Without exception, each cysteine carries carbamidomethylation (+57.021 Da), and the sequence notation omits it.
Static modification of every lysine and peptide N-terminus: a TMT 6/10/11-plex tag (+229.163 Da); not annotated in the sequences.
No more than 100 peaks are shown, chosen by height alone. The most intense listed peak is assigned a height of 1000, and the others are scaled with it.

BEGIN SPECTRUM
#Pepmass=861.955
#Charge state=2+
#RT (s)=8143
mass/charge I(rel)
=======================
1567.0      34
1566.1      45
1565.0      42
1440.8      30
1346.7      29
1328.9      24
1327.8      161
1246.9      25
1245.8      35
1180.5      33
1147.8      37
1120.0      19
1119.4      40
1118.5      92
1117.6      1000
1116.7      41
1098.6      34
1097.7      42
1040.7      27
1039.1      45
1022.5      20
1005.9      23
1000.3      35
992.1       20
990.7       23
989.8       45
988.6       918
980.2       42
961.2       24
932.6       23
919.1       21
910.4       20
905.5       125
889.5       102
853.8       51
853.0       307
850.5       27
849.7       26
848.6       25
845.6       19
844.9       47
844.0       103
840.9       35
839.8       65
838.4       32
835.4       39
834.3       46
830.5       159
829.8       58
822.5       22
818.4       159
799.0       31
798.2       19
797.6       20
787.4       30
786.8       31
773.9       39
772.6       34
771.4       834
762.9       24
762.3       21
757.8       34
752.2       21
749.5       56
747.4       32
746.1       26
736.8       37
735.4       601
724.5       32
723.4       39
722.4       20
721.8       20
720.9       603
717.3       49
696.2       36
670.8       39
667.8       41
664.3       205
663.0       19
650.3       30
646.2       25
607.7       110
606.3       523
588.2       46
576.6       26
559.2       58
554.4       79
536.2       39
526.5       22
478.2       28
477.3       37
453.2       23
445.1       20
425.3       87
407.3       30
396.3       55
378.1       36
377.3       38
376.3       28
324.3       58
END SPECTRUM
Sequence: ADETTAAVEPILTY (0.99)
Modifications: only the fixed ones | Calculated monoisotopic mass: 1721.8926 Da | Bond coverage: 7 of 13 | Measured neutral mass: 1721.895 Da | Termini: one end was not made by the enzyme | Residues the ladder does not order: A1-T5, P10-I11, T13-Y14
Fragment ions: 1117.6 b9, 988.6 b8, 735.4 y6, 606.3 y5, 853.0 p-H2O^2, 1327.8 b11, 818.4 b6, 905.5 y8, 889.5 b7, 1118.5 b9 iso1, 396.3 y3, 747.4 b5, 1440.8 b12, 1328.9 b11 iso1

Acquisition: The sample comes from Paratrimastix pyriformis. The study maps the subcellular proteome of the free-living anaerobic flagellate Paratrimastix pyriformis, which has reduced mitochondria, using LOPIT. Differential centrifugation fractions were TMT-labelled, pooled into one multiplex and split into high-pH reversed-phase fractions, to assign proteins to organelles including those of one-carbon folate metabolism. Differential centrifugation fractions (9 pellets plus cytosol); SP3 trypsin digestion; TMT10plex labelling; pooled and high-pH reversed-phase fractionated into 8 fractions; nanoLC on 50 cm EASY-Spray column, Orbitrap Fusion SPS-MS3. Sample conditions: material: cells; tmt channels: differential centrifugation subcellular fractions (LOPIT). Proteins were subjected to digestion with trypsin. Instrument: Orbitrap Fusion (fragmentation by CID). The fragment scans are low resolution (about ±0.5 m/z).